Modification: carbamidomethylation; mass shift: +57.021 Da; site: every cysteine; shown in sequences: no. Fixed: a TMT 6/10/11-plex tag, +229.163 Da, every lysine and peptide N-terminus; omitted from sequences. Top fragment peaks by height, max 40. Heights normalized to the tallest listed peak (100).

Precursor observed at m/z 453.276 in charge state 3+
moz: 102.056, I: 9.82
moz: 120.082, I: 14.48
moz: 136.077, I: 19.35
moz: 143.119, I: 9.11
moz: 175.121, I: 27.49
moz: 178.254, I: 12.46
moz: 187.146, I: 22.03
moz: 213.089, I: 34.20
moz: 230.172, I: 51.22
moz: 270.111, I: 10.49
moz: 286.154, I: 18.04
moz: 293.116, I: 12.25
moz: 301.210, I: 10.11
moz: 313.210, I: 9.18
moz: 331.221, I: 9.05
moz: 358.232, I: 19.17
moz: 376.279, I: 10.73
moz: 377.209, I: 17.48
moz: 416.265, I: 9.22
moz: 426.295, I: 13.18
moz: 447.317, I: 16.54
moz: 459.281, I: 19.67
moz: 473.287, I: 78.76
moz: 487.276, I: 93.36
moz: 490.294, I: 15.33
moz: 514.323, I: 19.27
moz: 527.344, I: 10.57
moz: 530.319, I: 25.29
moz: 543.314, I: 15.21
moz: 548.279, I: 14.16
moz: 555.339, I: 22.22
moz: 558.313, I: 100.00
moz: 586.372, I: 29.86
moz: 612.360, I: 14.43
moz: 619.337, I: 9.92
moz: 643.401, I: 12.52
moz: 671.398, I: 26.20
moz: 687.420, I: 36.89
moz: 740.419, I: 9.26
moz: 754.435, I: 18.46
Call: AGEAITLGIQR
Confidence: very strong, 99%
Mods: only the fixed ones | Molecular formula: C56[13C]4H105N16[15N]O18 | Calculated mass: 1356.7928 Da | Cleavages seen: 9 of 10 | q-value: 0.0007 | Protein: Glycerate kinase (Dhaf_3291, B8G2F9) | Position in protein: 19-29 | Taxon: Desulfitobacterium hafniense | Observed mass: 1356.806 Da | Order not fixed by the main ion series: I9-Q10
Explained peaks:
moz: 102.056, I: 9.82, assignment: imm. E
moz: 120.082, I: 14.48, assignment: none
moz: 136.077, I: 19.35, assignment: none
moz: 143.119, I: 9.11, assignment: none
moz: 175.121, I: 27.49, assignment: y1+
moz: 178.254, I: 12.46, assignment: none
moz: 187.146, I: 22.03, assignment: none
moz: 213.089, I: 34.20, assignment: none
moz: 230.172, I: 51.22, assignment: whole tag
moz: 270.111, I: 10.49, assignment: none
moz: 286.154, I: 18.04, assignment: y2-NH3+
moz: 293.116, I: 12.25, assignment: none
moz: 301.210, I: 10.11, assignment: b1+
moz: 313.210, I: 9.18, assignment: none
moz: 331.221, I: 9.05, assignment: none
moz: 358.232, I: 19.17, assignment: b2+
moz: 376.279, I: 10.73, assignment: none
moz: 377.209, I: 17.48, assignment: none
moz: 416.265, I: 9.22, assignment: y3+
moz: 426.295, I: 13.18, assignment: none
moz: 447.317, I: 16.54, assignment: none
moz: 459.281, I: 19.67, assignment: a3+
moz: 473.287, I: 78.76, assignment: y4+
moz: 487.276, I: 93.36, assignment: b3+
moz: 490.294, I: 15.33, assignment: none
moz: 514.323, I: 19.27, assignment: none
moz: 527.344, I: 10.57, assignment: none
moz: 530.319, I: 25.29, assignment: a4+
moz: 543.314, I: 15.21, assignment: none
moz: 548.279, I: 14.16, assignment: none
moz: 555.339, I: 22.22, assignment: none
moz: 558.313, I: 100.00, assignment: b4+
moz: 586.372, I: 29.86, assignment: y5+
moz: 612.360, I: 14.43, assignment: none
moz: 619.337, I: 9.92, assignment: none
moz: 643.401, I: 12.52, assignment: a5+
moz: 671.398, I: 26.20, assignment: b5+
moz: 687.420, I: 36.89, assignment: y6+
moz: 740.419, I: 9.26, assignment: none
moz: 754.435, I: 18.46, assignment: b6-H2O+

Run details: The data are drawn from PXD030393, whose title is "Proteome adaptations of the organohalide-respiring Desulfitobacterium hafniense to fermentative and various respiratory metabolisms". The sample originates from Desulfitobacterium hafniense DCB-2. The sample: strain: DCB-2; material: cells; extract: OFF-Gel peptide fraction; fraction: 07. The protease here was trypsin. Acquisition: HCD on Orbitrap Fusion Lumos.